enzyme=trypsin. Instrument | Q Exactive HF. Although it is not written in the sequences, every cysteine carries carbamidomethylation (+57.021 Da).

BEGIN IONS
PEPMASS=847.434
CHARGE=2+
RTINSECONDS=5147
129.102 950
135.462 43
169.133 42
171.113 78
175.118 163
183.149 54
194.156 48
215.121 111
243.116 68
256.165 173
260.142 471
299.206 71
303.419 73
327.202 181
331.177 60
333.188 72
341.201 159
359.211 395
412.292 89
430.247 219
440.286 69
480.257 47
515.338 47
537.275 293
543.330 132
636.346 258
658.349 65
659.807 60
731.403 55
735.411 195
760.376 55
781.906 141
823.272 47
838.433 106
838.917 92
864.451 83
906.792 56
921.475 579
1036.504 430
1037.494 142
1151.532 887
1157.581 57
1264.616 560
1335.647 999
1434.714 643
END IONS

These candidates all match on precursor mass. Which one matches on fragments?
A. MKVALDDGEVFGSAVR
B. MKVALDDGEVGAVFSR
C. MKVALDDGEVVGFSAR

MKVALDDGEVVGFSAR, labeled C.

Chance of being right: 99%
Fragment matches:
171.113  int. VA
175.118  y1
243.116  b2-17
256.165  int. VVG
260.142  b2
299.206  int. KVA
333.188  y3
341.201  b3-18
359.211  b3
412.292  int. KVAL
430.247  b4
480.257  y4
515.338  a5
537.275  y5
543.330  b5
636.346  y6
658.349  b6
659.807  y13-17(2+)
735.411  y7
760.376  b15(2+)
781.906  y15(2+)
838.433  precursor-18(2+)
838.917  precursor-17(2+)
864.451  y8
921.475  y9
1036.504  y10
1151.532  y11
1157.581  b11
1264.616  y12
1335.647  y13
1434.714  y14